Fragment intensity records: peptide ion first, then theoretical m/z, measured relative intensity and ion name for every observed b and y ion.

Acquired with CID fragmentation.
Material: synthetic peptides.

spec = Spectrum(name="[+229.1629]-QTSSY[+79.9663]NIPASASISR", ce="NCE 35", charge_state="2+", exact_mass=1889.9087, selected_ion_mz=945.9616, peak_mz=[358.2288, 375.2350, 459.2765, 462.2671, 533.3042, 546.3085, 620.3362, 633.3405, 691.3734, 788.4261, 876.3702, 901.5101, 990.4131, 1015.5531, 1103.4972, 1200.5499, 1258.5828, 1271.5870, 1345.6147, 1429.6562, 1432.6469, 1516.6882, 1533.6945, 1716.8043], rel_int=[1400, 200, 1100, 700, 600, 600, 1100, 400, 300, 10000, 300, 1100, 1600, 700, 6201, 100, 400, 700, 900, 100, 1200, 300, 1300, 200], assignment=["b1+", "y3+", "b2+", "y4+", "y5+", "b3+", "y6+", "b4+", "y7+", "y8+", "b5+", "y9+", "b6+", "y10+", "b7+", "b8+", "y11+", "b9+", "y12+", "b11+", "y13+", "b12+", "y14+", "b14+"])

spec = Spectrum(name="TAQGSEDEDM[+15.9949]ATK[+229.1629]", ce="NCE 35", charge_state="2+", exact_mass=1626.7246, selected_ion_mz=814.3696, peak_mz=[301.1506, 358.1721, 376.2757, 445.2041, 470.2364, 477.3234, 527.7498, 548.3605, 574.2467, 664.2979, 689.2737, 695.3959, 933.3432, 939.4655, 1054.4924, 1080.3787, 1151.4158, 1183.5350, 1252.4634, 1270.5670, 1327.5885], rel_int=[606, 606, 10000, 606, 303, 9697, 606, 6665, 909, 3030, 2122, 4546, 1515, 2424, 4849, 909, 606, 1515, 909, 909, 1818], assignment=["b3+", "b4+", "y1+", "b5+", "y6++", "y2+", "y7++", "y3+", "b6+", "y10++", "b7+", "y4+", "b9+", "y6+", "y7+", "b10+", "b11+", "y8+", "b12+", "y9+", "y10+"])

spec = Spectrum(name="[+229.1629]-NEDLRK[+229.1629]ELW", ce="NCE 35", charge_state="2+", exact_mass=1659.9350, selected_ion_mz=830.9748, peak_mz=[344.2131, 429.2375, 473.2557, 480.7950, 537.3371, 588.2827, 594.8505, 607.8665, 659.3718, 672.3878, 701.3668, 728.9298, 804.4817, 857.4678, 960.5828, 1073.6669, 1188.6938, 1317.7365, 1343.7683], rel_int=[500, 400, 1500, 100, 5400, 9902, 1400, 1000, 1400, 10000, 900, 5400, 2200, 600, 600, 8501, 1400, 400, 100], assignment=["b1+", "b5++", "b2+", "y5++", "y6++", "b3+", "y7++", "b6++", "y8++", "b7++", "b4+", "b8++", "y4+", "b5+", "y5+", "y6+", "y7+", "y8+", "b7+"])

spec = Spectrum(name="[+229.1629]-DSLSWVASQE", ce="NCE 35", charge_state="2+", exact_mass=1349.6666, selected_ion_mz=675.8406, peak_mz=[276.1190, 345.1971, 363.1510, 432.2292, 434.1881, 533.2566, 545.3132, 632.3453, 719.3359, 806.3679, 818.4246, 917.4930, 919.4520, 988.5301, 1006.4840, 1075.5621, 1203.6207], rel_int=[1100, 1700, 2300, 200, 3401, 2800, 2300, 2900, 1000, 1000, 4600, 10000, 600, 7500, 500, 2700, 200], assignment=["y2+", "b1+", "y3+", "b2+", "y4+", "y5+", "b3+", "b4+", "y6+", "y7+", "b5+", "b6+", "y8+", "b7+", "y9+", "b8+", "b9+"])

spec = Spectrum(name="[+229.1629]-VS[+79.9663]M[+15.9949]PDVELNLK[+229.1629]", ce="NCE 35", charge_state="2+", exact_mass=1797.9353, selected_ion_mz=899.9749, peak_mz=[329.2386, 376.2757, 472.8026, 489.3598, 496.2370, 530.3160, 578.8424, 603.4027, 643.2724, 716.4868, 735.8593, 740.3251, 845.5294, 855.3521, 944.5978, 954.4205, 1059.6248, 1083.4631, 1156.6775, 1196.5471, 1303.7129, 1310.5901, 1423.6742, 1470.7113], rel_int=[1600, 3000, 400, 1300, 1600, 300, 600, 1400, 1100, 3000, 300, 300, 2200, 3101, 6201, 700, 400, 1100, 10000, 400, 3101, 400, 700, 300], assignment=["b1+", "y1+", "y6++", "y2+", "b2+", "y7++", "y8++", "y3+", "b3+", "y4+", "y10++", "b4+", "y5+", "b5+", "y6+", "b6+", "y7+", "b7+", "y8+", "b8+", "y9+", "b9+", "b10+", "y10+"])